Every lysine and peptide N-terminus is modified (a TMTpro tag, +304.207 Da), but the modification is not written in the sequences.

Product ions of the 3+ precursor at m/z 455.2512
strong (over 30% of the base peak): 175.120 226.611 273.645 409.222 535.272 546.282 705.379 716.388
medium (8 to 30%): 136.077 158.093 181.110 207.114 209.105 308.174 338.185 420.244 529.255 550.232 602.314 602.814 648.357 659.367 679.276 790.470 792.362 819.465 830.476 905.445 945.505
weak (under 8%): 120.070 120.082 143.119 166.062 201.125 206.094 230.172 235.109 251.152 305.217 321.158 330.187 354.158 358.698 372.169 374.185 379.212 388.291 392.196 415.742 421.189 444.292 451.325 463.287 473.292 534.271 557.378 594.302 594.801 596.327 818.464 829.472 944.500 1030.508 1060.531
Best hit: DDLGLHAYR 99%
Mods: only the fixed ones
Precursor mass error: +7.4 ppm
Cleavages seen: 8 of 8
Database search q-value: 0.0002
Protein: Protein sprouty homolog 2 (Spry2, Q9QXV8)
Location: 169-177
Protein's organism: Mus musculus
Neutral mass: 1362.732 Da
Order not fixed by the main ion series: none
Fragment annotation:
| m/z | ion |
|---|---|
| 136.077 | immonium Y |
| 158.093 | y1-NH3 |
| 175.120 | y1 |
| 181.110 | internal HA-CO |
| 207.114 | internal AY-CO |
| 209.105 | internal HA |
| 235.109 | internal AY |
| 251.152 | internal LH |
| 273.645 | y4^2+ |
| 305.217 | intact tag |
| 308.174 | internal GLH |
| 321.158 | y2-NH3 |
| 330.187 | y5^2+ |
| 338.185 | y2 |
| 358.698 | y6^2+ |
| 372.169 | internal HAY |
| 379.212 | internal GLHA |
| 392.196 | y3-NH3 |
| 409.222 | y3 |
| 420.244 | b1 |
| 529.255 | y4-NH3 |
| 535.272 | b2 |
| 546.282 | y4 |
| 648.357 | b3 |
| 659.367 | y5 |
| 705.379 | b4 |
| 716.388 | y6 |
| 790.470 | a5 |
| 818.464 | b5 |
| 829.472 | y7 |
| 944.500 | y8 |
Probably co-isolated: RIIEEMDR, 3+, precursor 455.92. Ions: y3 421.189, y4 550.232, y5 679.276, y6 792.362, y7 905.445

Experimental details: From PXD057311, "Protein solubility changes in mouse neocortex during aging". The material is from Mus musculus. Recorded for this sample: run type: fraction series; material: neocortex; fraction: basic pH fraction 54. Proteins were cut into peptides with trypsin. Note that the data were acquired on Orbitrap Exploris 480 with HCD fragmentation.